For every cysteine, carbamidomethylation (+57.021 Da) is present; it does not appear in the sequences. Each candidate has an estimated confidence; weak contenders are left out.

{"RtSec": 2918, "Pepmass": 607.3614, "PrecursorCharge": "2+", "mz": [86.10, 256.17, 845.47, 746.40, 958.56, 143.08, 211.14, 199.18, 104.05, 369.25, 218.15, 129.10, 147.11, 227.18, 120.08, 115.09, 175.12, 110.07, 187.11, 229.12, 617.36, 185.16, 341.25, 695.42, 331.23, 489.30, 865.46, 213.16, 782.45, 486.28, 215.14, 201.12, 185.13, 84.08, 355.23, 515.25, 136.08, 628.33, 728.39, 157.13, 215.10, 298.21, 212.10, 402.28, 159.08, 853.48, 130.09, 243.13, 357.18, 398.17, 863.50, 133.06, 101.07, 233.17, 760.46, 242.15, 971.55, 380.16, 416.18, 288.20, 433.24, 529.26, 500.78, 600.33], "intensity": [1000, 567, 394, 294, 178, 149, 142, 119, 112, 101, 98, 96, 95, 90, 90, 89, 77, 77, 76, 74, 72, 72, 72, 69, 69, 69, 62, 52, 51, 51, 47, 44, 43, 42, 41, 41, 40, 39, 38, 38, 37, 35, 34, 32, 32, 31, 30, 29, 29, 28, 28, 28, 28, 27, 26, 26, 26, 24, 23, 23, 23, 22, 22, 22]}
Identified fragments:
84.08	imm. K-17
86.10	imm. L/I
101.07	imm. Q
115.09	a2
129.10	y1-18
130.09	y1-17
143.08	b2
147.11	y1
157.13	internal AL-28
159.08	internal SA
185.13	internal AL
185.16	internal LV-28
199.18	internal LL-28
201.12	y2-17
213.16	internal LV
218.15	y2
227.18	internal LL
229.12	internal VE
256.17	b3
298.21	internal ALL
331.23	y3
341.25	a4
357.18	internal VEQ
369.25	b4
416.18	internal EQSA
489.30	y5
600.33	y6-17
617.36	y6
728.39	y7-18
746.40	y7
845.47	y8
958.56	y9
Putative peptide: AALLVEQSAIAK
Match confidence: 99%
Chemical formula: C54H96N14O17 | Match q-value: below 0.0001 | Protein's organism: Myxococcus xanthus | Neutral mass: 1212.708 Da | Residues the ladder does not order: S8-A9

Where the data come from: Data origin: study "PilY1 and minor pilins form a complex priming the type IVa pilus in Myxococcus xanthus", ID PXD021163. The material is from Myxococcus xanthus DK 1622. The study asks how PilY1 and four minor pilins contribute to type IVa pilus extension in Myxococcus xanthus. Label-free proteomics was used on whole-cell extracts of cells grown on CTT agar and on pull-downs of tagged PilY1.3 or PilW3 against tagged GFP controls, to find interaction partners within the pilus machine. Sample details: strain: DK1622 derivative. Protease used: trypsin. The spectra were recorded on Q Exactive.